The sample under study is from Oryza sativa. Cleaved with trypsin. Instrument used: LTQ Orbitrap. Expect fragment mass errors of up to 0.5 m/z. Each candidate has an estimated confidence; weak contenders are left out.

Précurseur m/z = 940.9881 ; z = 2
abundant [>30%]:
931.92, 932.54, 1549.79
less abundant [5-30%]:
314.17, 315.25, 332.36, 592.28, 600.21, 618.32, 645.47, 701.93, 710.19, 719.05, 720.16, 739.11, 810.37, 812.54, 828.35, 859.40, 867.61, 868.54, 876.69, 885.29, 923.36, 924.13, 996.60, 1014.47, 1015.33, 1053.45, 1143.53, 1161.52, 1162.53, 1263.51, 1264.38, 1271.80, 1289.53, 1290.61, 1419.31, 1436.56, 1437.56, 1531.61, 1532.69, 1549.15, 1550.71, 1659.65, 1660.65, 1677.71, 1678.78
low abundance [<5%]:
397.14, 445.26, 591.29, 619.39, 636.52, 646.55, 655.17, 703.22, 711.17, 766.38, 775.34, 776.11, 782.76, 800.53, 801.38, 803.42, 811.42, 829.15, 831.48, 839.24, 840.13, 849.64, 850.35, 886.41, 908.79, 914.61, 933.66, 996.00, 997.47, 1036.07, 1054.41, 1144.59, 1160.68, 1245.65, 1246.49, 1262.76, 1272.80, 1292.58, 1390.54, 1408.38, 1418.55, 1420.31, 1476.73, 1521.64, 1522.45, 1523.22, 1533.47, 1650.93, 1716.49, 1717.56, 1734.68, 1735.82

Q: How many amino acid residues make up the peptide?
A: Its length is 16 residues.

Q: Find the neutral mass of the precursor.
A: 1879.962 Da, calculated as (m/z − 1.00728) × 2.

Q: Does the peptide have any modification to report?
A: The answer is no.

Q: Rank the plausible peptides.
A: EQFGRPIGEFQFIQGK
Certainty: 0.99

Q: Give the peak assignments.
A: 314.17 y3-H2O; 592.28 y5; 600.21 b5-H2O; 618.32 b5; 619.39 b5 M+1; 703.22 y6-NH3; 719.05 b12^2+; 810.37 b7-H2O; 812.54 y14^2+; 828.35 b7; 829.15 b7 M+1; 850.35 y7-NH3; 876.69 y15^2+; 885.29 b8; 886.41 b8 M+1; 931.92 p-H2O^2+; 1014.47 b9; 1015.33 b9 M+1; 1053.45 y9; 1054.41 y9 M+1; 1143.53 b10-H2O; 1161.52 b10; 1162.53 b10 M+1; 1245.65 y11-H2O; 1263.51 y11; 1289.53 b11; 1290.61 b11 M+1; 1418.55 b12-H2O; 1436.56 b12; 1437.56 b12 M+1; 1476.73 y13; 1531.61 b13-H2O; 1549.79 b13; 1550.71 b13 M+1; 1659.65 b14-H2O; 1677.71 b14; 1678.78 b14 M+1

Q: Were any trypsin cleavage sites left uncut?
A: It has none.

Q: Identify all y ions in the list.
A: y5, y9, y11, y13, y14 and y15.

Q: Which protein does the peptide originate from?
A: Isovaleryl-CoA dehydrogenase, mitochondrial (Os05g0125500, Q75IM9), residues 297 to 312.